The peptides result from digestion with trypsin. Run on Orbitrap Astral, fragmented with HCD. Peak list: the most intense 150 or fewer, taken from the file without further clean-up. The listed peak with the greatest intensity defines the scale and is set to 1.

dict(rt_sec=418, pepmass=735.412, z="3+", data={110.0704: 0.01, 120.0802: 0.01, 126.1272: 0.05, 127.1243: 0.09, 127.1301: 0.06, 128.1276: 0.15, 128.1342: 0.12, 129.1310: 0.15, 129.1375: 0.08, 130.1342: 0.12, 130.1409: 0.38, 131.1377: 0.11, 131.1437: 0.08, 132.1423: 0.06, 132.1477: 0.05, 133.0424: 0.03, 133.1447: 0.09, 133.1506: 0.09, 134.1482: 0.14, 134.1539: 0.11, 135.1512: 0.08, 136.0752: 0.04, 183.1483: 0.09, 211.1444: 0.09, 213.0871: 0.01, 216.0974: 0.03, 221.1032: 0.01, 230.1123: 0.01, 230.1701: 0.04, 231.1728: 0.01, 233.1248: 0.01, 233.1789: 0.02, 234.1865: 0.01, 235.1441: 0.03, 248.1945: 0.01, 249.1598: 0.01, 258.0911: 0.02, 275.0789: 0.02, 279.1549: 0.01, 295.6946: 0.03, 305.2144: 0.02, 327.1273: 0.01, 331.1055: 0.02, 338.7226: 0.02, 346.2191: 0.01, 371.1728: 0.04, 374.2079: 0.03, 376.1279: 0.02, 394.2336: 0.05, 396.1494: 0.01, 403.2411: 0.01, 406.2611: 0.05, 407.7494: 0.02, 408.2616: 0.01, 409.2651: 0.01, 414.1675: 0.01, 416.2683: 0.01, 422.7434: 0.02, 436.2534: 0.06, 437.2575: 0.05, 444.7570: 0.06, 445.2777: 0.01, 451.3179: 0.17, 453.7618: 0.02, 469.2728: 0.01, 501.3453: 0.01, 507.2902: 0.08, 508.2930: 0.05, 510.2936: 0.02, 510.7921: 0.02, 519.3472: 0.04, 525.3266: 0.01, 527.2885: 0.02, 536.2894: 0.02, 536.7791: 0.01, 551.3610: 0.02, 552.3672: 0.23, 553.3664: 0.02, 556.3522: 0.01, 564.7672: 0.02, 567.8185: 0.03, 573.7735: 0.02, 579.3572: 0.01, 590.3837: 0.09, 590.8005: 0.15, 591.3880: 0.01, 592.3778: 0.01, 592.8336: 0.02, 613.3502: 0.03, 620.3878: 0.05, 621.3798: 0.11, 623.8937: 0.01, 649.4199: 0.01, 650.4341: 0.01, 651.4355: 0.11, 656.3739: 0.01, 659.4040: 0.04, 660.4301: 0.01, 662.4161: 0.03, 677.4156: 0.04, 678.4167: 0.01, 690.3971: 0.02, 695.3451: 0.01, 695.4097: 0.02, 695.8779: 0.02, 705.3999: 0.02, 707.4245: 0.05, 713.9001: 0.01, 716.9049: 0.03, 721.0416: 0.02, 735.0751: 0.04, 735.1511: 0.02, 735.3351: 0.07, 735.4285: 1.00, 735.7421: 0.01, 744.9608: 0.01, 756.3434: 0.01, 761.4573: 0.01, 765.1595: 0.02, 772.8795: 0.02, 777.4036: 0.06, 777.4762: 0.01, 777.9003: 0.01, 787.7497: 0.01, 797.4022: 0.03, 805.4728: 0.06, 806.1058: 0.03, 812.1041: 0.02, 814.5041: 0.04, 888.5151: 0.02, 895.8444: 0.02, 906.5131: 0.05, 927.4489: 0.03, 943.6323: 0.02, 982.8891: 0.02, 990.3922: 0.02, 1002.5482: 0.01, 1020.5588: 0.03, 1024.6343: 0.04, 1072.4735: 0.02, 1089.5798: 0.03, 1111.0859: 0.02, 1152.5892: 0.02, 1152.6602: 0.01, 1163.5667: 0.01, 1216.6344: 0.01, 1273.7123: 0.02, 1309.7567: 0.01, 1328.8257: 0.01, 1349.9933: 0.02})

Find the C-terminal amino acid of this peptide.
Lysine [K].

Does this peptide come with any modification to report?
Affirmative: a TMTpro tag on the N-terminus, carbamidomethylation on C8 and a TMTpro tag on K14.

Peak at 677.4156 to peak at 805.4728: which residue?
Gap: 128.0572 | Match: glutamine (Q) | Residue mass: 128.0586

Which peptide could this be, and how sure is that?
- (+304.21)-TIASQTNC(+57.02)PLYVTK(+304.21), almost certain

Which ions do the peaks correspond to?
130.1409 = reporter ion; 552.3672 = y(2); 451.3179 = y(1); 128.1276 = reporter ion; 129.1310 = reporter ion; 134.1482 = reporter ion; 130.1342 = reporter ion; 128.1342 = reporter ion; 651.4355 = y(3); 134.1539 = reporter ion; 131.1377 = reporter ion; 127.1243 = reporter ion; 590.3837 = b(3); 133.1506 = reporter ion; 133.1447 = reporter ion; 129.1375 = reporter ion; 131.1437 = reporter ion; 135.1512 = reporter ion; 132.1423 = reporter ion; 805.4728 = b(5); 127.1301 = reporter ion; 906.5131 = b(6); 132.1477 = reporter ion; 406.2611 = b(1); 126.1272 = reporter ion; 136.0752 = immonium Y; 659.4040 = b(4)-H2O; 371.1728 = C(+57.02)PL internal; 814.5041 = y(4); 677.4156 = b(4); 1024.6343 = y(6); 519.3472 = b(2); 1020.5588 = b(7); 133.0424 = immonium C(cam); 374.2079 = PLY internal; 553.3664 = y(2)+i; 305.2144 = tag ion; 592.8336 = y(7)²⁺; 376.1279 = TNC(+57.02) internal; 888.5151 = b(6)-H2O; 407.7494 = y(4)²⁺; 777.4762 = a(5); 591.3880 = b(3)+i; 649.4199 = a(4); 1002.5482 = b(7)-H2O; 1163.5667 = b(8)-NH3; 678.4167 = b(4)+i

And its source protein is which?
Dihydropyrimidinase-related protein 3 (DPYSL3, Q14195), residues 241 to 254.

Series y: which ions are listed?
y1, y2, y3, y4, y6 and y7.

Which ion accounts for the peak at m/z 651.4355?
The ion y(3) gives the peak at m/z 651.4355; it corresponds to the last 3 residues (VTK), charge 1+.